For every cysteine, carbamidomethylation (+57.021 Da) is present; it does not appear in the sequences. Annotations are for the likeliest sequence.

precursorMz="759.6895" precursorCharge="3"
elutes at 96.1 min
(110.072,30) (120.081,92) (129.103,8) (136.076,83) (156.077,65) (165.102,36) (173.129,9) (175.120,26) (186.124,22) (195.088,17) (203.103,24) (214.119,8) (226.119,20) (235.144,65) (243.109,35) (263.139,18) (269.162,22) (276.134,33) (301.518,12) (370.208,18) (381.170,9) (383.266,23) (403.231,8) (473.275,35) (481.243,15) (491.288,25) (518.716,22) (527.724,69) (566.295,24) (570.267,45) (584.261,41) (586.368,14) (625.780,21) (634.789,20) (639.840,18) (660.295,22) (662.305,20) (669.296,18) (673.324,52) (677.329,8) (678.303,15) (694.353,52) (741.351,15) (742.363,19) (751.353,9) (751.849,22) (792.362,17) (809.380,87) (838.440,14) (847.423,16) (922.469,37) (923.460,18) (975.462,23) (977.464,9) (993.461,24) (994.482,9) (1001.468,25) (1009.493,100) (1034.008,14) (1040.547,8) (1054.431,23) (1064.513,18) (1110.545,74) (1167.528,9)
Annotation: {"y1": 175.120, "y3": 403.231, "y4": 566.295, "y5": 694.353, "y6": 809.380, "y7": 922.469, "y8": 1009.493, "y9": 1110.545, "y17^2": 1001.468, "b2": 276.134, "b9": 1054.431, "b9^2": 527.724, "b10": 1167.528, "b10^2": 584.261, "b11^2": 634.789, "b12^2": 678.303, "b14^2": 792.362, "y5-NH3": 677.329, "b9-H2O^2": 518.716, "b11-H2O^2": 625.780, "b12-H2O^2": 669.296, "internal-YV-CO": 235.144, "internal-YV": 263.139, "Imm-H": 110.072, "Imm-F": 120.081, "Imm-Y": 136.076}
Candidate sequences: {"FQSSHHESNLTSLDQYVER": 0.99}
Monoisotopic mass: 2276.0458 Da | Precursor mass error: +0.4 ppm | Cleavages seen: 10 of 18 | Residues whose order the peaks leave open: F1-Q2, S3-N9, V17-E18

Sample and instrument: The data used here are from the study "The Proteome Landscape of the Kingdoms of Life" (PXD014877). Experimental condition: organism: Gallus gallus; fraction: high-pH fraction 7. The proteins underwent trypsin digestion. Mass spectrometer Q Exactive, fragmentation HCD.